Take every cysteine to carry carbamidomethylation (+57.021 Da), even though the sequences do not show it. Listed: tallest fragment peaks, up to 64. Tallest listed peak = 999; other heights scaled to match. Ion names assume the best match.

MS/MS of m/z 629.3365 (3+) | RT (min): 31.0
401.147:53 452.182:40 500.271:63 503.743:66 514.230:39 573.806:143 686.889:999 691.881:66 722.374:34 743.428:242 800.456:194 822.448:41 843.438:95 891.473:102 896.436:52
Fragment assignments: 401.147 -> b4 | 500.271 -> y8^2+ | 514.230 -> b5 | 573.806 -> y9^2+ | 686.889 -> y11^2+ | 722.374 -> b7-H2O | 743.428 -> y12^2+ | 800.456 -> y13^2+ | 843.438 -> y7
Best candidate: DGNNILLFRPEENAKR (prob. 90%)
Modified residues: none
Error: +3.7 ppm
Matched intensity: 84%
Bond coverage: 6 of 15
Neutral mass: 1884.988 Da
Stretches of unproven order: D1-N3, P10-R16

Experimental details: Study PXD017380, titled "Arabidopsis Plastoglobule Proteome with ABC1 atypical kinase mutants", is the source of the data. The sample under study is from Arabidopsis thaliana. Experimental condition: strain: Col-0; time: 2.5 weeks growth; medium: soil, 16 hour photoperiod. Digested with trypsin. The instrument used was Q Exactive.